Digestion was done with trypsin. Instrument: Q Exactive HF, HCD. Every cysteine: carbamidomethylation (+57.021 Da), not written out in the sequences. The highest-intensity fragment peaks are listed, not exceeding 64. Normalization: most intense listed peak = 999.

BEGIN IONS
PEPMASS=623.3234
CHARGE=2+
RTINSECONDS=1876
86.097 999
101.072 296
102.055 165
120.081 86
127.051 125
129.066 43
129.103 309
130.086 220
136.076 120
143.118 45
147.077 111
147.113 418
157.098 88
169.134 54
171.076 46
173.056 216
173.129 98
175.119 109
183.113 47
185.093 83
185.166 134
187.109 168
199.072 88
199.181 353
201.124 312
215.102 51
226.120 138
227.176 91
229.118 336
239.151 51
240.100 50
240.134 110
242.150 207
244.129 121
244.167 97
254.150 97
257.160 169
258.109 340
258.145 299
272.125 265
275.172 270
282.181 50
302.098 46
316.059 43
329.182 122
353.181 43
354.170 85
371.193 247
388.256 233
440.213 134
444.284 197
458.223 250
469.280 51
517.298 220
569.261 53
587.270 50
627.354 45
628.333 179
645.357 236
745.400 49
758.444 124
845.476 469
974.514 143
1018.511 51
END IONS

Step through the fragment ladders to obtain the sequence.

With a charge of 2+, the precursor at m/z 623.3234 amounts to 1244.632 Da as a neutral molecule.

Here is the y series, read from the C-terminus and starting from water plus a proton (19.018):
y1 147.113: +128.095 = K
y2 275.172: +128.059 = Q
y3 388.256: +113.084 = L/I
y4 517.298: +129.042 = E
y5 645.357: +128.059 = Q
y6 758.444: +113.087 = L/I
y7 845.476: +87.032 = S
y8 974.514: +129.038 = E
What remains between the final y ion and the whole peptide (MH+)? 271.13 = possibly D + R

The b series goes from the N-terminus, and its starting value is a proton (1.007):
b2 173.056: +172.049 = possibly D + G
b3 272.125: +99.069 = V

Partial sequence: [172.049]VESLQELQK. Leu and Ile weigh the same, so both are written L.

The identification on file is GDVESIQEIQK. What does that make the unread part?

172.049 = GD (calculated 172.048)
Its calculated mass is 1244.625 Da, and the precursor gives 1244.632.

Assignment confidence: 0.99
Explained peaks: 86.10 = Imm-L/I, 101.07 = Imm-Q, 102.06 = Imm-E, 129.10 = y1-H2O, 130.09 = y1-NH3, 147.11 = y1, 173.06 = b2, 173.13 = SI-CO internal, 183.11 = SI-H2O internal, 187.11 = DV-CO internal, 201.12 = SI internal, 215.10 = DV internal, 229.12 = VE internal, 240.10 = QE-H2O internal, 242.15 = IQ internal, 244.13 = a3, 257.16 = y2-H2O, 258.11 = QE internal, 258.15 = y2-NH3, 272.13 = b3, 275.17 = y2, 329.18 = SIQ internal, 353.18 = IQE-H2O internal, 371.19 = IQE internal, 388.26 = y3, 458.22 = ESIQ internal, 517.30 = y4, 627.35 = y5-H2O, 628.33 = y5-NH3, 645.36 = y5, 758.44 = y6, 845.48 = y7, 974.51 = y8